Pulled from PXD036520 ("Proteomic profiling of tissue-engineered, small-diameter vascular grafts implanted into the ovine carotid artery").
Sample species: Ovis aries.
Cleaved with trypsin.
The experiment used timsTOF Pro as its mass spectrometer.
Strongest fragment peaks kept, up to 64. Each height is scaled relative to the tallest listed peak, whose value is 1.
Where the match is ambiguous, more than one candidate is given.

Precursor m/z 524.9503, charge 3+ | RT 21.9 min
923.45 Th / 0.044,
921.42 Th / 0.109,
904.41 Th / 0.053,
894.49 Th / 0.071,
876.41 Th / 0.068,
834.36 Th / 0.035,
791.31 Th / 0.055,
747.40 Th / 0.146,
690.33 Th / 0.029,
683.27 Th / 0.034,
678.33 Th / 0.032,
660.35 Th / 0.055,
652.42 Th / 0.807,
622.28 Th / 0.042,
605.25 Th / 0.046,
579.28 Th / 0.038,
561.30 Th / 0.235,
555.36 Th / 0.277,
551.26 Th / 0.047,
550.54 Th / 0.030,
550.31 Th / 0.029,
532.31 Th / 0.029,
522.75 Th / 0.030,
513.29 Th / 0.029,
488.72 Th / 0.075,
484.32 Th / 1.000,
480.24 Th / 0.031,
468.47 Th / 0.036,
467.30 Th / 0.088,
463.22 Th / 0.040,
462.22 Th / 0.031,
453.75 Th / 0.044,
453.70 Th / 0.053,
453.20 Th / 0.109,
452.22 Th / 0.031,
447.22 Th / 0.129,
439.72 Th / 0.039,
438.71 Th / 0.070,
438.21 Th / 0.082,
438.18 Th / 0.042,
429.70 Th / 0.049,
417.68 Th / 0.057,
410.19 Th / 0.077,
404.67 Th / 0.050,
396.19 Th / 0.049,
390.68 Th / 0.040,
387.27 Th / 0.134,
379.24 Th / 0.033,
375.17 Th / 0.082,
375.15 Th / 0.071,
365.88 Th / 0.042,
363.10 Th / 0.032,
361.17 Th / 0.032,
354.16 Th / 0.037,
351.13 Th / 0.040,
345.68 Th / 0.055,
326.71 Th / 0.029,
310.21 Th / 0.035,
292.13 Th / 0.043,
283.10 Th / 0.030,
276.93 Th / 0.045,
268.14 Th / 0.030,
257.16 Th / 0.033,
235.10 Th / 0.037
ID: C[Pyro-carbamidomethyl]KVHNEGLPAPIVR
Assignment confidence: 0.35
Other possibilities: n/a
Neutral mass: 1571.829 Da
What each peak is:
923.45 Th / 0.044 (?),
921.42 Th / 0.109 (b8),
904.41 Th / 0.053 (b8-NH3),
894.49 Th / 0.071 (?),
876.41 Th / 0.068 (?),
834.36 Th / 0.035 (?),
791.31 Th / 0.055 (b7-NH3),
747.40 Th / 0.146 (?),
690.33 Th / 0.029 (?),
683.27 Th / 0.034 (?),
678.33 Th / 0.032 (?),
660.35 Th / 0.055 (?),
652.42 Th / 0.807 (y6),
622.28 Th / 0.042 (b5),
605.25 Th / 0.046 (b5-NH3),
579.28 Th / 0.038 (?),
561.30 Th / 0.235 (?),
555.36 Th / 0.277 (y5),
551.26 Th / 0.047 (?),
550.54 Th / 0.030 (?),
550.31 Th / 0.029 (?),
532.31 Th / 0.029 (?),
522.75 Th / 0.030 (?),
513.29 Th / 0.029 (?),
488.72 Th / 0.075 (?),
484.32 Th / 1.000 (y4),
480.24 Th / 0.031 (?),
468.47 Th / 0.036 (?),
467.30 Th / 0.088 (y4-NH3),
463.22 Th / 0.040 (?),
462.22 Th / 0.031 (?),
453.75 Th / 0.044 (?),
453.70 Th / 0.053 (?),
453.20 Th / 0.109 (?),
452.22 Th / 0.031 (?),
447.22 Th / 0.129 (?),
439.72 Th / 0.039 (?),
438.71 Th / 0.070 (?),
438.21 Th / 0.082 (?),
438.18 Th / 0.042 (?),
429.70 Th / 0.049 (?),
417.68 Th / 0.057 (?),
410.19 Th / 0.077 (?),
404.67 Th / 0.050 (b7 2+),
396.19 Th / 0.049 (?),
390.68 Th / 0.040 (?),
387.27 Th / 0.134 (y3),
379.24 Th / 0.033 (?),
375.17 Th / 0.082 (?),
375.15 Th / 0.071 (?),
365.88 Th / 0.042 (?),
363.10 Th / 0.032 (?),
361.17 Th / 0.032 (?),
354.16 Th / 0.037 (?),
351.13 Th / 0.040 (?),
345.68 Th / 0.055 (?),
326.71 Th / 0.029 (y6 2+),
310.21 Th / 0.035 (int PIV),
292.13 Th / 0.043 (?),
283.10 Th / 0.030 (?),
276.93 Th / 0.045 (?),
268.14 Th / 0.030 (?),
257.16 Th / 0.033 (y2-NH3),
235.10 Th / 0.037 (?)